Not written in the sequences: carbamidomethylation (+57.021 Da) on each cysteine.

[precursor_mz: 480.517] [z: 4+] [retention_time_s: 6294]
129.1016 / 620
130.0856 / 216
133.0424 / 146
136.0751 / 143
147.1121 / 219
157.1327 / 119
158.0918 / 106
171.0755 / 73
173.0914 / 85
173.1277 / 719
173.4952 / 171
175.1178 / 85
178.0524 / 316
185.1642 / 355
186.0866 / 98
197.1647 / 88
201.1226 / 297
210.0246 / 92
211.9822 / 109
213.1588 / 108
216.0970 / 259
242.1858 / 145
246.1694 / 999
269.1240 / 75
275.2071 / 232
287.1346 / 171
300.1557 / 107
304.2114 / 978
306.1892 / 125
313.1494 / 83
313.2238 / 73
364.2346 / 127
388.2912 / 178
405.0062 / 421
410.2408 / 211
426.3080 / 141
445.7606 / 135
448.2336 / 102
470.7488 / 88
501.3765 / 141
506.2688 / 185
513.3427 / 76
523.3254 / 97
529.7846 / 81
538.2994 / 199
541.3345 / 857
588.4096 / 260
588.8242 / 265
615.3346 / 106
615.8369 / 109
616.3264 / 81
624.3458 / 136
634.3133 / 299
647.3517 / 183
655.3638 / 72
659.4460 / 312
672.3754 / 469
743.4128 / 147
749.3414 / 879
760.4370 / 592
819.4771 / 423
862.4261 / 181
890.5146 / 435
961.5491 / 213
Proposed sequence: KLALDMATNAACASLLKK
Estimated probability: 99%
Formula: C82H147N23O25S2; Share of listed intensity explained: 47%; Bond coverage: 16 of 17; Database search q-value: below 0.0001
Fragment matches: 129.1016 = y1-H2O; 130.0856 = y1-NH3; 133.0424 = immonium C(cam); 147.1121 = y1; 242.1858 = b2; 269.1240 = ATN-H2O internal; 275.2071 = y2; 287.1346 = ATN internal; 300.1557 = ALD internal; 313.2238 = b3; 388.2912 = y3; 410.2408 = y7 2+; 426.3080 = b4; 445.7606 = y8 2+; 470.7488 = b9-H2O 2+; 501.3765 = y4; 506.2688 = b10-H2O 2+; 513.3427 = a5; 523.3254 = b5-H2O; 529.7846 = y10-NH3 2+; 538.2994 = y10 2+; 541.3345 = b5; 588.4096 = y5; 588.8242 = y11 2+; 615.3346 = y12-H2O 2+; 615.8369 = y12-H2O 2+ 13C; 624.3458 = y12 2+; 659.4460 = y6; 672.3754 = b6; 743.4128 = b7; 819.4771 = y7; 890.5146 = y8; 961.5491 = y9
Likely interfering peptide: VLDWICR, 2+, precursor 481.25. Ions: 175.1178 = y1; 213.1588 = b2; 448.2336 = y3; 634.3133 = y4; 749.3414 = y5; 862.4261 = y6

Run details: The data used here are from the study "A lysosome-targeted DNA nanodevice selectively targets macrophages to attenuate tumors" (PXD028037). Sample from Mus musculus. Proteins were subjected to digestion with trypsin. The peptide ions were fragmented by HCD; the mass spectrometer was Orbitrap Fusion Lumos.